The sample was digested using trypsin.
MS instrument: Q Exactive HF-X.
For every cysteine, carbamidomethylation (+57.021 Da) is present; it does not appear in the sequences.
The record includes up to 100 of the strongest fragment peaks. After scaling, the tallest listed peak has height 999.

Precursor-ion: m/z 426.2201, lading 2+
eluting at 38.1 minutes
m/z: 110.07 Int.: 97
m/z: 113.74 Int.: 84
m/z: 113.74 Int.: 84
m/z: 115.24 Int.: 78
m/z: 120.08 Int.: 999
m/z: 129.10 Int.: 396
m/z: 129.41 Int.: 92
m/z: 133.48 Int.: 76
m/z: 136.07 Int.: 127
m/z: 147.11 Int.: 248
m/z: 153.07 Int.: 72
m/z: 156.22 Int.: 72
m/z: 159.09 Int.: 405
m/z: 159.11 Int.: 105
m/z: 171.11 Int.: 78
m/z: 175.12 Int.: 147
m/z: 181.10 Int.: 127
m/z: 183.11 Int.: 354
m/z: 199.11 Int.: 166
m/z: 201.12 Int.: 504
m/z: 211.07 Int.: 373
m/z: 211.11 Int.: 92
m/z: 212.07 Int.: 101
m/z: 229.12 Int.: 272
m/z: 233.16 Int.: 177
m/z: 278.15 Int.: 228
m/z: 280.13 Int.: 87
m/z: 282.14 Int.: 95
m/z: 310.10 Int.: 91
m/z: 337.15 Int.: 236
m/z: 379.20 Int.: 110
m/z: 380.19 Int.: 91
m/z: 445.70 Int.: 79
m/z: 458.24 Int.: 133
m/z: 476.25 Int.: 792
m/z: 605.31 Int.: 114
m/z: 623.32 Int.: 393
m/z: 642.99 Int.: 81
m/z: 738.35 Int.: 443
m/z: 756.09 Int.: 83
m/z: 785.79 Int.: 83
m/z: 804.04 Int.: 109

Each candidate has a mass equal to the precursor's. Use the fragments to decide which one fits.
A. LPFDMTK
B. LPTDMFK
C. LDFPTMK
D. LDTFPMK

C = LDFPTMK.

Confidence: confident, 99%
Peak identities: 120.08 is imm. F; 476.25 is y4; 201.12 is a2; 738.35 is y6; 129.10 is y1-H2O; 623.32 is y5; 229.12 is b2; 147.11 is y1; 278.15 is y2; 199.11 is internal-PT; 458.24 is y4-H2O; 181.10 is internal-PT-H2O; 605.31 is y5-H2O; 379.20 is y3; 211.11 is b2-H2O; 171.11 is internal-PT-CO